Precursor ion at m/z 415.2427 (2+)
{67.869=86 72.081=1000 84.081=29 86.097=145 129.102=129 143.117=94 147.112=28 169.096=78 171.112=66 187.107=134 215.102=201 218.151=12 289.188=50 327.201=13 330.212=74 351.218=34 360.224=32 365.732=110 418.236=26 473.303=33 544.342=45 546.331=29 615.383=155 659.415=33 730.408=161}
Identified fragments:
147.11,y1 +K
218.15,y2 +A
289.19,y3 +A
360.22,y4 +A
473.30,y5 +L
544.34,y6 +A
615.38,y7 +A
730.41,y8 +D
215.10,b2 +VD
129.10,y1-H2O
187.11,a2
327.20,internal AALA
72.08,Imm-V
84.08,Imm-K-NH3
86.10,Imm-L/I
Likeliest peptide: VDAALAAAK
Estimated probability: 0.99
PTMs: none
Monoisotopic mass: 828.4705 Da
Precursor error: +0.4 ppm
Share of listed intensity explained: 77%
Backbone bonds with an ion: 8 of 8
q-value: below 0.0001
From protein: NADH-quinone oxidoreductase subunit G (nuoG, Q88FH2)
Measured neutral mass: 828.471 Da
Order not fixed by the main ion series: none

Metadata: The sample material stems from Pseudomonas putida KT2440. Conditions of this sample: strain: PaW85 (KT2440 isogenic); material: whole cells; genotype: truA deletion; medium: M9 glucose + casamino acids; time: mid-log phase. Cleaved with trypsin. Instrument for these spectra: LTQ Orbitrap XL.